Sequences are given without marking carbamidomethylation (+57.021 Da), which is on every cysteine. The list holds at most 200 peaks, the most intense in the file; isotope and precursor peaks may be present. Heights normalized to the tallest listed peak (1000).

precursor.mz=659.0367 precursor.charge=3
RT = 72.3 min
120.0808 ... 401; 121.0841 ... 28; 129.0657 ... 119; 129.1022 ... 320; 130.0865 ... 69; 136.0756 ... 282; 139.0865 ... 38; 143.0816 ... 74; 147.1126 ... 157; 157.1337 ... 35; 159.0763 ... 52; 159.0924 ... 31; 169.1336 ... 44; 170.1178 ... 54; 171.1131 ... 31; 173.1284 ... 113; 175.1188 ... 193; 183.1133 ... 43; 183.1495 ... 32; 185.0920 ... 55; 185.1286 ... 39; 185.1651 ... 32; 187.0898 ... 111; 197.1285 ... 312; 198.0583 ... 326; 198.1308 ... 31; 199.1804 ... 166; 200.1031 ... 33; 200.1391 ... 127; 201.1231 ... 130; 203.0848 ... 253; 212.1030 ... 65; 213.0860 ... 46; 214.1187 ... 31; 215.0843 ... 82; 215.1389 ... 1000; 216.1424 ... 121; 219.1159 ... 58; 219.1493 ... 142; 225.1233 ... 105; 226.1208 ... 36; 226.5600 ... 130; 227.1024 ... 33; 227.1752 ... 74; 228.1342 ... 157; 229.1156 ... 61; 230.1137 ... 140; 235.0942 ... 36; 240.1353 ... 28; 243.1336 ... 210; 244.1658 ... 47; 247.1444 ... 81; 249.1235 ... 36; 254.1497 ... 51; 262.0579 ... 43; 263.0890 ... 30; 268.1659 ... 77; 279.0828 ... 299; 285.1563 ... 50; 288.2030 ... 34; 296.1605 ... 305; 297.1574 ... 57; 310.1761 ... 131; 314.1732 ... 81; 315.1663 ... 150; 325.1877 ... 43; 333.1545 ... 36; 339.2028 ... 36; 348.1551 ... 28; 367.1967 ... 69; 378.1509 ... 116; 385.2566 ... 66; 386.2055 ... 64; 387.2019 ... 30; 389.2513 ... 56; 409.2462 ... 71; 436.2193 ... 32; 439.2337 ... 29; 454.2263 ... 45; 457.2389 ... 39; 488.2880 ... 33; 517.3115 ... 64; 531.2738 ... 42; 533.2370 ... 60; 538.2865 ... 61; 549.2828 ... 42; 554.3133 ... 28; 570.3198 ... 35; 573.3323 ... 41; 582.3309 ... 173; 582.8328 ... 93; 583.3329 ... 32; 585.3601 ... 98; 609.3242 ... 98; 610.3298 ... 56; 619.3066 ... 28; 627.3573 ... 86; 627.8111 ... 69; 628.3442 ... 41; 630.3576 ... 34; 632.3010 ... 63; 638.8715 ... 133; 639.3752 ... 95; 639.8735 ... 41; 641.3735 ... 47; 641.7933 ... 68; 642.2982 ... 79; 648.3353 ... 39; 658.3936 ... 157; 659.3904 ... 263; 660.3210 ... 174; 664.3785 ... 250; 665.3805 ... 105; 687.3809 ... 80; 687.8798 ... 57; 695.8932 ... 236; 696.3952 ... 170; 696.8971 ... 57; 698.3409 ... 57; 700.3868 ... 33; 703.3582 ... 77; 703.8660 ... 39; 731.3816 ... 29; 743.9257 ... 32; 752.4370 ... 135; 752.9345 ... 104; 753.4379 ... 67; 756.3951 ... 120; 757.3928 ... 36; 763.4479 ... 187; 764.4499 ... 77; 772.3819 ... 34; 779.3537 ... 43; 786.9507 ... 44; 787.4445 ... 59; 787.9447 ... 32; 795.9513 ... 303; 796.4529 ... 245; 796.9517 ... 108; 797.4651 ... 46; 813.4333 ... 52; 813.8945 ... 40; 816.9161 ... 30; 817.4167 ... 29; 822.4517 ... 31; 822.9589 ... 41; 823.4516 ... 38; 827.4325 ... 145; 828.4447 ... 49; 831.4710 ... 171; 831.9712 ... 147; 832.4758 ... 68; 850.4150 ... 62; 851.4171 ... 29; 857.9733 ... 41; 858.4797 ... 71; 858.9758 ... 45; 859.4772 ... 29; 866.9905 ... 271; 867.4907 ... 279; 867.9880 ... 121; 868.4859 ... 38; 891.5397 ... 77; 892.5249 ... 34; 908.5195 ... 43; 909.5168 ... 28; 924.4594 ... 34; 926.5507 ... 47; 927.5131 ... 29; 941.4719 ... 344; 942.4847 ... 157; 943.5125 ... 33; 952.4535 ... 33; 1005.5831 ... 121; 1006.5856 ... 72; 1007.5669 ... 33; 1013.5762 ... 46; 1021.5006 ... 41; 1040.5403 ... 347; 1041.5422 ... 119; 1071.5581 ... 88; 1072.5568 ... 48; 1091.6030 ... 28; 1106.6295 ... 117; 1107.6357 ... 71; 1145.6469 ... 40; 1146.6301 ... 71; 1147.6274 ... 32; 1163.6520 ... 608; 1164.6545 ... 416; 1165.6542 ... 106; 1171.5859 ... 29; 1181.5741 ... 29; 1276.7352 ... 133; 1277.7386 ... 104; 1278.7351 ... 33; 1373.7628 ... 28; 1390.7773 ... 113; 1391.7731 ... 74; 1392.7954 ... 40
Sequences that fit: {"EIAASLNIGTNKVFQTIR": 0.99}
Elemental formula: C87H147N25O27
Monoisotopic mass: 1974.0898 Da
Bond coverage: 16 of 17
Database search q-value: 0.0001
Precursor neutral mass: 1974.088 Da
Ion assignments: 215.1389 (a2+), 1163.6520 (y10+), 1164.6545 (y10+ isotope), 120.0808 (immonium F), 296.1605 (b3-H2O+), 795.9513 (y14++), 867.4907 (y16++ isotope), 866.9905 (y16++), 664.3785 (y5+), 796.4529 (y14++ isotope), 695.8932 (y12++), 243.1336 (b2+), 175.1188 (y1+), 763.4479 (y6+), 582.3309 (y10++), 831.4710 (y15++), 696.3952 (y12++ isotope), 228.1342 (internal-LN), 315.1663 (internal-SLN), 831.9712 (y15++ isotope), 219.1493 (internal-VF-CO), 230.1137 (internal-QT), 752.4370 (y13++), 638.8715 (y11++), 1276.7352 (y11+), 201.1231 (internal-SL), 200.1391 (internal-LN-CO), 867.9880 (y16++ 2nd isotope), 216.1424 (a2+ isotope), 1005.5831 (y8+), 1106.6295 (y9+), 1390.7773 (y12+), 173.1284 (internal-SL-CO), 796.9517 (y14++ 2nd isotope), 1165.6542 (y10+ 2nd isotope), 665.3805 (y5+ isotope), 225.1233 (b2-H2O+), 1277.7386 (y11+ isotope), 752.9345 (y13++ isotope), 639.3752 (y11++ isotope), 582.8328 (y10++ isotope), 314.1732 (b3+), 247.1444 (internal-VF), 687.3809 (y12-NH3++), 891.5397 (y7+), 764.4499 (y6+ isotope), 1391.7731 (y12+ isotope), 143.0816 (internal-AA), 1006.5856 (y8+ isotope), 1146.6301 (y10-NH3+), 1107.6357 (y9+ isotope), 858.4797 (y16-NH3++), 367.1967 (b4-H2O+), 832.4758 (y15++ 2nd isotope), 753.4379 (y13++ 2nd isotope), 212.1030 (internal-QT-H2O), 386.2055 (internal-ASLN), 517.3115 (y4+), 787.4445 (y14-NH3++), 696.8971 (y12++ 2nd isotope), 297.1574 (internal-SLN-H2O), 687.8798 (y12-NH3++ isotope), 389.2513 (y3+), 159.0763 (internal-AS), 285.1563 (internal-NIG), 858.9758 (y16-NH3++ isotope), 454.2263 (b5-H2O+), 786.9507 (y14-H2O++), 183.1133 (internal-SL-H2O), 639.8735 (y11++ 2nd isotope), 822.9589 (y15-NH3++), 1145.6469 (y10-H2O+), 185.1286 (internal-IA), 868.4859 (y16++ 3rd isotope), 157.1337 (internal-IA-CO), 630.3576 (y11-NH3++), 288.2030 (y2+), 1278.7351 (y11+ 2nd isotope), 743.9257 (y13-NH3++), 583.3329 (y10++ 2nd isotope), 1147.6274 (y10-NH3+ isotope), 787.9447 (y14-NH3++ isotope), 171.1131 (internal-IG), 859.4772 (y16-NH3++ 2nd isotope), 1373.7628 (y12-NH3+), 121.0841 (immonium F isotope)
Probably mixed in: M(ox)MVNAFAEVYK, 2+, precursor 659.81. Ions: 147.1126 (y1+), 279.0828 (b2+), 310.1761 (y2+), 378.1509 (b3+), 409.2462 (y3+), 538.2865 (y4+), 609.3242 (y5+), 756.3951 (y6+), 827.4325 (y7+), 941.4719 (y8+), 1040.5403 (y9+), 1171.5859 (y10+)

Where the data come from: Sample species: Fervidobacterium pennivorans DSM 9078. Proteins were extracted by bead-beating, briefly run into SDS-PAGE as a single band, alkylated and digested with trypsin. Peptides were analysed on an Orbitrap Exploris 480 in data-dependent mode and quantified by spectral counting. The sample: strain: DSM 9078; genome: CP003260. Peptides were produced with trypsin as the protease. The mass spectrometer was Orbitrap Exploris 480.